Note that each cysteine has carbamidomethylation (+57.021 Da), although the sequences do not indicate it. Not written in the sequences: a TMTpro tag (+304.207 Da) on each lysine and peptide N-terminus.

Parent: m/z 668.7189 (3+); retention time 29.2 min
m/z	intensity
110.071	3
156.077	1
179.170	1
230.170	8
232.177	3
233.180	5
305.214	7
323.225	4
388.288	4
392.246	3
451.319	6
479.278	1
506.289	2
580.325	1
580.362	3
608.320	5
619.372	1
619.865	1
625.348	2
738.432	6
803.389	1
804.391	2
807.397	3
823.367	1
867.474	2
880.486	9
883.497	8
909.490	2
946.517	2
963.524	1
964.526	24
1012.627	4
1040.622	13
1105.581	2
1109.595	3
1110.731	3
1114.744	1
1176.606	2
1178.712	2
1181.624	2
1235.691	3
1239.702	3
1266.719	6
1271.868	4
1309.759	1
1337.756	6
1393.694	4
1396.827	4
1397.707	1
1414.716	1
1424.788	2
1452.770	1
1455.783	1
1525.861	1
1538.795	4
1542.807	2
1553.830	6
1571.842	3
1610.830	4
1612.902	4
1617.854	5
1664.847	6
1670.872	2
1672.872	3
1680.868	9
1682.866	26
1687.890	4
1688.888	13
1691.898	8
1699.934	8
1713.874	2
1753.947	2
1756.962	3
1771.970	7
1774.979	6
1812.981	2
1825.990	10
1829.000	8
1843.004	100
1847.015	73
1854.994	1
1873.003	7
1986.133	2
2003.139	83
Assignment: SSEKPEASEK
Estimated probability: 0.99
Also possible: none in contention
Mods: only the fixed ones | Theoretical neutral mass: 2003.1357 Da | Error: -0.4 ppm | Share of listed intensity explained: 18% | Bonds covered: 9 of 9 | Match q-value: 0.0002 | Protein match: PHD finger protein 3 (Phf3, D3ZKI5) | Protein positions: 1068-1077 | Precursor neutral mass: 2003.135 Da | Order taken from the database: none
Assigned peaks: 305.214 (tag ion), 392.246 (b1), 451.319 (y1), 479.278 (b2), 580.325 (a3), 580.362 (y2), 608.320 (b3), 625.348 (b6-NH3^2), 738.432 (y4), 867.474 (y5), 946.517 (y6-H2O), 964.526 (y6), 1012.627 (a4), 1040.622 (b4), 1266.719 (b6), 1309.759 (a7), 1337.756 (b7), 1396.827 (y7), 1424.788 (b8), 1525.861 (y8), 1553.830 (b9), 1612.902 (y9)

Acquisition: This sample is of Rattus norvegicus origin. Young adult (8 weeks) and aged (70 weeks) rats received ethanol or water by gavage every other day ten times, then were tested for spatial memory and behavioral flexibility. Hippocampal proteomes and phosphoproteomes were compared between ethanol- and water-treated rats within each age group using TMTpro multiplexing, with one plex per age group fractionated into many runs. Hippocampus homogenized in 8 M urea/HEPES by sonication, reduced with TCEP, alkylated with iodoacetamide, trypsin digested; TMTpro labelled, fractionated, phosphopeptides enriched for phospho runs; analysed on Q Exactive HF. Sample conditions: material: hippocampus; time: aged (70 weeks old at start); tmt mix: ethanol gavage and water gavage rats; fraction: 23. Digestion enzyme: trypsin. Instrument | Q Exactive HF.